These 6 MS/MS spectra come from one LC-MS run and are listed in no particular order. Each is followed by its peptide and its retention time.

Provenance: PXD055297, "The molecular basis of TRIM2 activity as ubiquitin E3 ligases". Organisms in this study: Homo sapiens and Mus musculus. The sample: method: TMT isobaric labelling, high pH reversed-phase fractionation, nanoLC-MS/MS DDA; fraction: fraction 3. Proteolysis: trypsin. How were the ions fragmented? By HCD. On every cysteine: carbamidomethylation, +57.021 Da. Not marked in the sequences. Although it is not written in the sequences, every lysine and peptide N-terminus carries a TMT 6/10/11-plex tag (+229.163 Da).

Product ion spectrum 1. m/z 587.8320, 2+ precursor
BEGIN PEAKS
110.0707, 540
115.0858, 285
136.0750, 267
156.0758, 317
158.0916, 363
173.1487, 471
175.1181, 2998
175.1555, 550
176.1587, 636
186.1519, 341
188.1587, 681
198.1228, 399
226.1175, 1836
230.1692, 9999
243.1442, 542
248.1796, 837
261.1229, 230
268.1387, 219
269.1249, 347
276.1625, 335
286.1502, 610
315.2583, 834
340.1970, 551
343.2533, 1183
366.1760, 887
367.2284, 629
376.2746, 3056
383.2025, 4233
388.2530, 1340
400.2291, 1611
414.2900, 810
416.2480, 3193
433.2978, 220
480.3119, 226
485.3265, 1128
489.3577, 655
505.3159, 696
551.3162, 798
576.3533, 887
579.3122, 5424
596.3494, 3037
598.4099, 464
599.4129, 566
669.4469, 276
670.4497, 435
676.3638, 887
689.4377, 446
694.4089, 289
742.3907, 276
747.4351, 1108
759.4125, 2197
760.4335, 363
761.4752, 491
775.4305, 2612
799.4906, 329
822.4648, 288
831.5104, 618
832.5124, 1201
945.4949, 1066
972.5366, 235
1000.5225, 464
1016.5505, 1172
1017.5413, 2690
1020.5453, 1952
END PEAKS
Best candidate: WYPVPQR [confident]
Labelled peaks: [(175.1181, "y1"), (400.2291, "y3"), (596.3494, "y5"), (759.4125, "y6"), (416.2480, "b1"), (579.3122, "b2"), (676.3638, "b3"), (775.4305, "b4"), (158.0916, "y1-NH3"), (286.1502, "y2-NH3"), (383.2025, "y3-NH3"), (742.3907, "y6-NH3"), (388.2530, "a1"), (551.3162, "a2"), (747.4351, "a4"), (136.0750, "immonium Y"), (230.1692, "tag ion")]
RT (min): 51.6

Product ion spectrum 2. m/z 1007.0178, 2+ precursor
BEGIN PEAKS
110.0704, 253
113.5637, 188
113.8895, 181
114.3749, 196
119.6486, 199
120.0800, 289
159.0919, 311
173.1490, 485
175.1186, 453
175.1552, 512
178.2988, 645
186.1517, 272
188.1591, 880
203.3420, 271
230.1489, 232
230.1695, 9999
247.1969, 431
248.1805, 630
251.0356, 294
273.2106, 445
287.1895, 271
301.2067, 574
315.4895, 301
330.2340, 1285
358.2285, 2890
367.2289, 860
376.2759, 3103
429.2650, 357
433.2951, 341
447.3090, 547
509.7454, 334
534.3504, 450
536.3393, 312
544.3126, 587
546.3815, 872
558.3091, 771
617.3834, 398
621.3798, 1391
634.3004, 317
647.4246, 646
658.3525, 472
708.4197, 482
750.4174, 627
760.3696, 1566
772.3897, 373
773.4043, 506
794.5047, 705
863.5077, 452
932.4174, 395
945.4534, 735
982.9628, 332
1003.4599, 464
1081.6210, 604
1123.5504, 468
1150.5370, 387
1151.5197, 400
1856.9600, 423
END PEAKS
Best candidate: QWNNCAFLESSAK [confident]
Labelled peaks: [(376.2759, "y1"), (447.3090, "y2"), (534.3504, "y3"), (621.3798, "y4"), (750.4174, "y5"), (863.5077, "y6"), (1081.6210, "y8"), (358.2285, "b1"), (544.3126, "b2"), (658.3525, "b3"), (772.3897, "b4"), (932.4174, "b5"), (1003.4599, "b6"), (1150.5370, "b7"), (330.2340, "a1"), (120.0800, "immonium F"), (159.0919, "immonium W"), (230.1695, "tag ion")]
RT (min): 63.1

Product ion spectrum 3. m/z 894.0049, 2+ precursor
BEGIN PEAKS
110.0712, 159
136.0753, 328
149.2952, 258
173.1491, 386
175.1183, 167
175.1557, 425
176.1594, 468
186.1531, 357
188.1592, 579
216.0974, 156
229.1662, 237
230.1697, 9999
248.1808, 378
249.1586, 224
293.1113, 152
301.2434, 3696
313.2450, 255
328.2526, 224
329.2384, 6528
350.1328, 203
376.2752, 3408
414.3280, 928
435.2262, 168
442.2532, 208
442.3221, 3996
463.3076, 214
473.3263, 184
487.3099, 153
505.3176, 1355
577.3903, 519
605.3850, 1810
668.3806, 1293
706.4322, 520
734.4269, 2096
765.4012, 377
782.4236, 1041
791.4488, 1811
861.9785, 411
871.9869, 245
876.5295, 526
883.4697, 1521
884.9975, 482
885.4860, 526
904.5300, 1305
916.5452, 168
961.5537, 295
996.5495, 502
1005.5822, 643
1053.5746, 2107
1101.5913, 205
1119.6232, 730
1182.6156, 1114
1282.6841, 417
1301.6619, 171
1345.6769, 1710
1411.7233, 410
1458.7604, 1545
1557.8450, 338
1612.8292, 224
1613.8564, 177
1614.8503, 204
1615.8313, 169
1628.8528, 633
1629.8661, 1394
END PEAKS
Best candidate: VIYEGLTNYEK [confident]
Labelled peaks: [(376.2752, "y1"), (505.3176, "y2"), (668.3806, "y3"), (782.4236, "y4"), (883.4697, "y5"), (996.5495, "y6"), (1053.5746, "y7"), (1182.6156, "y8"), (1345.6769, "y9"), (1458.7604, "y10"), (329.2384, "b1"), (442.3221, "b2"), (605.3850, "b3"), (734.4269, "b4"), (791.4488, "b5"), (904.5300, "b6"), (1005.5822, "b7"), (1119.6232, "b8"), (1282.6841, "b9"), (1411.7233, "b10"), (487.3099, "y2-H2O"), (765.4012, "y4-NH3"), (301.2434, "a1"), (414.3280, "a2"), (577.3903, "a3"), (706.4322, "a4"), (884.9975, "precursor-H2O++"), (885.4860, "precursor-NH3++"), (216.0974, "TN internal"), (293.1113, "YE internal"), (350.1328, "YEG internal"), (136.0753, "immonium Y"), (230.1697, "tag ion")]
RT (min): 67.7

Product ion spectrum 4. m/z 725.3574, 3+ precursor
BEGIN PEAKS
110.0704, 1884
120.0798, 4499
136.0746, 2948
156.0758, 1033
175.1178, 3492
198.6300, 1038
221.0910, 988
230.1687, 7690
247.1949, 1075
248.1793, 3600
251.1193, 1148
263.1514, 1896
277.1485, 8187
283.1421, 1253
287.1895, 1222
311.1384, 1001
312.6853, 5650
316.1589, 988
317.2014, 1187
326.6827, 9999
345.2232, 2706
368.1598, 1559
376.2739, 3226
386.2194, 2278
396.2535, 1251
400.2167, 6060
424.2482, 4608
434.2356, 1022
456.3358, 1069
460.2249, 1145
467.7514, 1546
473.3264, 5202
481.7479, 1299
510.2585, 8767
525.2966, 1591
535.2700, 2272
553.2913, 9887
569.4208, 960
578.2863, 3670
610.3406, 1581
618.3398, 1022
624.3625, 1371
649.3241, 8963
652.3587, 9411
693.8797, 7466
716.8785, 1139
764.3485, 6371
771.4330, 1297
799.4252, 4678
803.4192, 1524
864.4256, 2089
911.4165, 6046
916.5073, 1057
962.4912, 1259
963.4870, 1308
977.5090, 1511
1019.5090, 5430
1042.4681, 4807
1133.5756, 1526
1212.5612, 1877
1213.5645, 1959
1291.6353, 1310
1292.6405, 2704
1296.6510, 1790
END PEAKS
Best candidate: GHEVFYGIMFDAGSTGTR [confident]
Labelled peaks: [(175.1178, "y1"), (434.2356, "y4"), (578.2863, "y6"), (649.3241, "y7"), (764.3485, "y8"), (911.4165, "y9"), (1212.5612, "y12"), (287.1895, "b1"), (424.2482, "b2"), (553.2913, "b3"), (277.1485, "b3++"), (652.3587, "b4"), (326.6827, "b4++"), (799.4252, "b5"), (400.2167, "b5++"), (962.4912, "b6"), (481.7479, "b6++"), (1019.5090, "b7"), (510.2585, "b7++"), (316.1589, "y3-NH3"), (396.2535, "a2"), (525.2966, "a3"), (624.3625, "a4"), (771.4330, "a5"), (221.0910, "YG internal"), (283.1421, "FY-CO internal"), (311.1384, "FY internal"), (368.1598, "FYG internal"), (110.0704, "immonium H"), (120.0798, "immonium F"), (136.0746, "immonium Y"), (230.1687, "tag ion"), (963.4870, "b6 M+1"), (1213.5645, "y12 M+1")]
RT (min): 71.3

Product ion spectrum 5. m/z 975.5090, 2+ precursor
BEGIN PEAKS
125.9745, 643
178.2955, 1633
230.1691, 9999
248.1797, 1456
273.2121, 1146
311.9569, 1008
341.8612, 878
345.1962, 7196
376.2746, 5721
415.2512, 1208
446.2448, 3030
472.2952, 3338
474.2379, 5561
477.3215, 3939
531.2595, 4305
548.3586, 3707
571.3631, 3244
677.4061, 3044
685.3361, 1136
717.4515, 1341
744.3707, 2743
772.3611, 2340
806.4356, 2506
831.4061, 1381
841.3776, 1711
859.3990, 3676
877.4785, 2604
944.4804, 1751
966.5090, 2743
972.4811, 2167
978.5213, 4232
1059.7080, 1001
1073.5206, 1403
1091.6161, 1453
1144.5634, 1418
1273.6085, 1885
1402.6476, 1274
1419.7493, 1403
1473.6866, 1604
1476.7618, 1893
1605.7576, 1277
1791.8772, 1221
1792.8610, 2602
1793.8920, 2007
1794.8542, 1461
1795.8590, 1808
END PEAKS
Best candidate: DEGPGSSITAEEATK [confident]
Labelled peaks: [(376.2746, "y1"), (477.3215, "y2"), (548.3586, "y3"), (677.4061, "y4"), (806.4356, "y5"), (877.4785, "y6"), (978.5213, "y7"), (1091.6161, "y8"), (1419.7493, "y12"), (1476.7618, "y13"), (345.1962, "b1"), (474.2379, "b2"), (531.2595, "b3"), (685.3361, "b5"), (772.3611, "b6"), (859.3990, "b7"), (972.4811, "b8"), (1073.5206, "b9"), (1144.5634, "b10"), (1273.6085, "b11"), (1402.6476, "b12"), (1473.6866, "b13"), (446.2448, "a2"), (744.3707, "a6"), (831.4061, "a7"), (944.4804, "a8"), (230.1691, "tag ion")]
RT (min): 40.1

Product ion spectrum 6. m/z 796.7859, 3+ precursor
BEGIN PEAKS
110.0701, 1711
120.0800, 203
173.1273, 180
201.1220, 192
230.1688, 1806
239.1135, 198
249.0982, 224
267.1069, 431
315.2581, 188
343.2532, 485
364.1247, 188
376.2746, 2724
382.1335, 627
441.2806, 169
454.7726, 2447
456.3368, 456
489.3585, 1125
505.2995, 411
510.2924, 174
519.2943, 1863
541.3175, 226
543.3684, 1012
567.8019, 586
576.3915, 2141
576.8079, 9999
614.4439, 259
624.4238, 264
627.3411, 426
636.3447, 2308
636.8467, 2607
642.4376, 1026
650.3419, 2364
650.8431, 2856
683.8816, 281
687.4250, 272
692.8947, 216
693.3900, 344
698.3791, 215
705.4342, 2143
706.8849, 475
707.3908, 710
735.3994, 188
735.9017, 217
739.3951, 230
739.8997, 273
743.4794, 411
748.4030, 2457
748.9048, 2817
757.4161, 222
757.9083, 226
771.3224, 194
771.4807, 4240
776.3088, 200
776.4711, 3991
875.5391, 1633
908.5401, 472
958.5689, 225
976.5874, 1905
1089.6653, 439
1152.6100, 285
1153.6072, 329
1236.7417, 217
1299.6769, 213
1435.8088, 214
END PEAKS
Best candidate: LLSVEHEDFLTVAESLK [confident]
Labelled peaks: [(376.2746, "y1"), (489.3585, "y2"), (576.3915, "y3"), (705.4342, "y4"), (776.4711, "y5"), (875.5391, "y6"), (976.5874, "y7"), (1089.6653, "y8"), (1236.7417, "y9"), (343.2532, "b1"), (456.3368, "b2"), (543.3684, "b3"), (642.4376, "b4"), (771.4807, "b5"), (908.5401, "b6"), (454.7726, "b6++"), (519.2943, "b7++"), (1152.6100, "b8"), (576.8079, "b8++"), (1299.6769, "b9"), (650.3419, "b9++"), (706.8849, "b10++"), (687.4250, "y4-H2O"), (958.5689, "y7-H2O"), (624.4238, "b4-H2O"), (510.2924, "b7-H2O++"), (567.8019, "b8-H2O++"), (748.4030, "b11-H2O++"), (315.2581, "a1"), (614.4439, "a4"), (173.1273, "LS-CO internal"), (201.1220, "LS internal"), (239.1135, "EH-CO internal"), (249.0982, "EH-H2O internal"), (267.1069, "EH internal"), (364.1247, "HED-H2O internal"), (382.1335, "HED internal"), (110.0701, "immonium H"), (120.0800, "immonium F"), (230.1688, "tag ion"), (650.8431, "b9++ M+1"), (707.3908, "b10++ M+1"), (748.9048, "b11-H2O++ M+1"), (1153.6072, "b8 M+1")]
RT (min): 86.9